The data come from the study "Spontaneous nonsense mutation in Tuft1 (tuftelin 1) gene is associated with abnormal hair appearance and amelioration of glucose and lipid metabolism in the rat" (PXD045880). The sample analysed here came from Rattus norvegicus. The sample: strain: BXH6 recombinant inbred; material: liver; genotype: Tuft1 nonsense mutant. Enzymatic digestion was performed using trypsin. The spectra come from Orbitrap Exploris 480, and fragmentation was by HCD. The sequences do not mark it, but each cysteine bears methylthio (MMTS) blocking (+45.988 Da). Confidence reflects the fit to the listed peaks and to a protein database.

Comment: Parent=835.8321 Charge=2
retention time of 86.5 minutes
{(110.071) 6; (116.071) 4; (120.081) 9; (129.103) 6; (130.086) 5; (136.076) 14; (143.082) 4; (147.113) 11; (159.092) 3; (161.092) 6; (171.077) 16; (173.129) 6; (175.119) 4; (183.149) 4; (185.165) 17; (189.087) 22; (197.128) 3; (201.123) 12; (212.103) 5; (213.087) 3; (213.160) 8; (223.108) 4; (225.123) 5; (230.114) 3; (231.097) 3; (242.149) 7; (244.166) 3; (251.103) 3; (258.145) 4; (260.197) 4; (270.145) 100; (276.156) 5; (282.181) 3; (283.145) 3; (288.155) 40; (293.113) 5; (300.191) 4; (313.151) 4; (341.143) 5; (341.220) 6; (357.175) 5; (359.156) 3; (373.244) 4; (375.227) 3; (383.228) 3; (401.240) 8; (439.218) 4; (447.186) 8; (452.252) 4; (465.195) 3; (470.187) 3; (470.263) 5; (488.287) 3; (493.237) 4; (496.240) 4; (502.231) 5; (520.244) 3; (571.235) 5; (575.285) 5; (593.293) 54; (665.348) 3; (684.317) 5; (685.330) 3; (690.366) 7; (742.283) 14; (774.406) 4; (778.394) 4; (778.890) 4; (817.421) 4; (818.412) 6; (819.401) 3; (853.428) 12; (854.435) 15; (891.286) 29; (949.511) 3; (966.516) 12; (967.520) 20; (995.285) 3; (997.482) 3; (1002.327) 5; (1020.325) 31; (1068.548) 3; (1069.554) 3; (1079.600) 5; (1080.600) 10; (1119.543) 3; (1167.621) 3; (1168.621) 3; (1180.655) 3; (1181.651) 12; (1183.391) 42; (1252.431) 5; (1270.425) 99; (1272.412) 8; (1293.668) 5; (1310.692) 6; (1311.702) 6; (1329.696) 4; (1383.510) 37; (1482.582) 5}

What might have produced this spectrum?
STVISYECCPGYEK - firm

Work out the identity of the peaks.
{"147.113": "y1 +K", "276.156": "y2 +E", "439.218": "y3 +Y", "496.240": "y4 +G", "593.293": "y5 +P", "742.283": "y6 +C", "891.286": "y7 +C", "1020.325": "y8 +E", "1183.391": "y9 +Y", "1270.425": "y10 +S", "1383.510": "y11 +I", "1482.582": "y12 +V", "189.087": "b2 +ST", "288.155": "b3 +V", "401.240": "b4 +I", "129.103": "y1-H2O", "130.086": "y1-NH3", "258.145": "y2-H2O", "575.285": "y5-H2O", "1002.327": "y8-H2O", "171.077": "b2-H2O", "270.145": "b3-H2O", "383.228": "b4-H2O", "470.263": "b5-H2O", "161.092": "a2", "373.244": "a4", "173.129": "internal-TV-CO", "185.165": "internal-VI-CO", "201.123": "internal-TV", "213.160": "internal-VI", "223.108": "internal-SY-CO", "251.103": "internal-SY", "282.181": "internal-VIS-H2O", "293.113": "internal-YE", "300.191": "internal-VIS", "447.186": "internal-PGYE", "136.076": "Imm-Y"}

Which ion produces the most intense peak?
The peak at m/z 270.145 is the ion b3-H2O, which here means the first 3 residues (STV), charge 1+ after loss of water.